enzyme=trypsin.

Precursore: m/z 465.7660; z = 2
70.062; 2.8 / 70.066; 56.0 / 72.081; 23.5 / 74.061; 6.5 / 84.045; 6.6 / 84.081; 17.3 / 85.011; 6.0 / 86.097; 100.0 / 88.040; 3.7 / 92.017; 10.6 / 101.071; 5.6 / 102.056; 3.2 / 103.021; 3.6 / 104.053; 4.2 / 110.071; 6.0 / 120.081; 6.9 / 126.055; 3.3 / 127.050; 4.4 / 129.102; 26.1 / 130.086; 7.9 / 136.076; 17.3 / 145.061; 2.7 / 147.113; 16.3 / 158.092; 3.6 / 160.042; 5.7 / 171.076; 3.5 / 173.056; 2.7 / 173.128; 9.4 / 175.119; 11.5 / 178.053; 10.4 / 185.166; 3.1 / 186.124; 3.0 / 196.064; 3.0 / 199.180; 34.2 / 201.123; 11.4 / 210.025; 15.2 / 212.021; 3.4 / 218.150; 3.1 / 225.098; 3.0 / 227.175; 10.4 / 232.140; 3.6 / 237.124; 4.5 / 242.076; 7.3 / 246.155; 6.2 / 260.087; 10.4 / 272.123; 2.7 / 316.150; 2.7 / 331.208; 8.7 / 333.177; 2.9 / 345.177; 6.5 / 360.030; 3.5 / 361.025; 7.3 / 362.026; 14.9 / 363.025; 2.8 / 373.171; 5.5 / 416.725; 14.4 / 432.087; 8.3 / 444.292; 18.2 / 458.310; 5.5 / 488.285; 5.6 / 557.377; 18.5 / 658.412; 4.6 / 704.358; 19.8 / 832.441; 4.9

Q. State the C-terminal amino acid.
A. Residue: arginine (R).

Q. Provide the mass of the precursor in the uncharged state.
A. The calculation (m/z − 1.00728) × 2 returns 929.517 Da.

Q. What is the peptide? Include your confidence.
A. LLSELEAR
Posterior probability: 98%
Alternative assignments: none close

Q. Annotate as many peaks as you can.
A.
- y1, 175.119
- y2, 246.155
- y4, 488.285
- y6, 704.358
- b2, 227.175
- y1-NH3, 158.092
- a2, 199.180
- immonium E-H2O, 84.045
- immonium L/I, 86.097
- immonium E, 102.056